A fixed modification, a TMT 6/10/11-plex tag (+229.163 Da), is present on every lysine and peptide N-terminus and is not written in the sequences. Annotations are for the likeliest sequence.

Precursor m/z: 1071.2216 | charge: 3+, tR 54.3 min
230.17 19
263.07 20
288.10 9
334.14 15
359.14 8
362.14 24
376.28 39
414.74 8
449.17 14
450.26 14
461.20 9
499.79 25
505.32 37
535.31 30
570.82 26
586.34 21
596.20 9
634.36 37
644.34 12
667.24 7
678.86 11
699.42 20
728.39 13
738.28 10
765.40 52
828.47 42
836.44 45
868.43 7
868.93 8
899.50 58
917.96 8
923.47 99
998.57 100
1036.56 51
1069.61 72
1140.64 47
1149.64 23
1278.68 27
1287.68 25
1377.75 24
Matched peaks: 376.28 -> y1; 505.32 -> y2; 634.36 -> y3; 765.40 -> y4; 836.44 -> y5; 923.47 -> y6; 1036.56 -> y7; 1149.64 -> y8; 1278.68 -> y9; 1377.75 -> y10; 586.34 -> b3; 699.42 -> b4; 828.47 -> b5; 899.50 -> b6; 998.57 -> b7; 1069.61 -> b8; 1140.64 -> b9; 1287.68 -> b10; 263.07 -> internal M[Oxidation]D; 334.14 -> internal M[Oxidation]SV; 362.14 -> internal VM[Oxidation]D; 449.17 -> internal SVM[Oxidation]D; 461.20 -> internal VM[Oxidation]DV; 230.17 -> tag ion
First choice: DQILEAVAAM[Oxidation]SVM[Oxidation]DVVELISAMEEK
Estimated probability: 0.80
Alternatives: DQIIEAVAAM[Oxidation]SVM[Oxidation]DVVELISAMEEK [0.10]

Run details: TMT-labelled peptides; LC-MS/MS with Top10 HCD, isolation window 2, stepped collision energy 45, 60 min gradient. The peptides come from proteins digested with trypsin. Fragmentation type: HCD.